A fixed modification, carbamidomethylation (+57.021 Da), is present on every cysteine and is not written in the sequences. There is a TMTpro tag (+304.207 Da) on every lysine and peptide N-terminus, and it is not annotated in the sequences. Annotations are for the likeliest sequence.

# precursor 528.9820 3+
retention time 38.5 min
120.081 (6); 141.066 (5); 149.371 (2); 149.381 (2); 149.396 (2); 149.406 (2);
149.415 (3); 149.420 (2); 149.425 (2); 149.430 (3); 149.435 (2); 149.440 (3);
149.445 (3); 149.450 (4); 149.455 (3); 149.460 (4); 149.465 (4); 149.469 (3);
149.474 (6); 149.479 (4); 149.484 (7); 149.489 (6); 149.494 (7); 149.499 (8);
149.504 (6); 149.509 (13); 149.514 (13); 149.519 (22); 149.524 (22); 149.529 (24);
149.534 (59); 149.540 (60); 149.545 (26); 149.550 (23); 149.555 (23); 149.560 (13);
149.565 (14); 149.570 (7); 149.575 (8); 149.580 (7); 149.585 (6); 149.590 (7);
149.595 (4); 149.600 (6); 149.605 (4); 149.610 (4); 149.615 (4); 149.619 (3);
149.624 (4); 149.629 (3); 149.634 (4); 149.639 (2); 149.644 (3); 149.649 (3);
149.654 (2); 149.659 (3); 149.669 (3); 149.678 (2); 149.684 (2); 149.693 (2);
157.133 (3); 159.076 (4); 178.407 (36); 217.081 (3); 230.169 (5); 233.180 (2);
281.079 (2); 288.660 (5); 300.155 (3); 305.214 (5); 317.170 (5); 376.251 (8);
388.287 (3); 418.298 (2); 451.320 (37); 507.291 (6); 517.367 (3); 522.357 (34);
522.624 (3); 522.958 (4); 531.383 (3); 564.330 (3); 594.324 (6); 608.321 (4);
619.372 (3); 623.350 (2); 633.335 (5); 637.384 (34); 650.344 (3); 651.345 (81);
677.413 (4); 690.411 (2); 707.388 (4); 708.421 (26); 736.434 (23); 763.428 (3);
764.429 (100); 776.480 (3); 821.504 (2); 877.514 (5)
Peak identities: y1 = 451.320 | y2 = 522.357 | y3 = 637.384 | y4 = 708.421 | y5 = 821.504 | b1 = 376.251 | b2 = 507.291 | b3 = 594.324 | b4 = 651.345 | b5 = 764.429 | b6 = 877.514 | y3-H2O = 619.372 | y4-H2O = 690.411 | b4-H2O = 633.335 | a4 = 623.350 | a5 = 736.434 | int(IAD) = 300.155 | intact tag = 305.214
Peptide call: AMSGLIADAK
Posterior probability: 99%
Calculated monoisotopic mass: 1583.9202 Da; Share of listed intensity explained: 38%; Bonds covered: 9 of 9; Taxon: Homo sapiens; Order not shown by the fragments: none

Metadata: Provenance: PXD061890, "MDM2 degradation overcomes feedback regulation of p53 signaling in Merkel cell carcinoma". In terms of species, the sample is from Homo sapiens. The peptides result from digestion with trypsin. The instrument was Orbitrap Fusion Lumos, and the fragmentation method was HCD.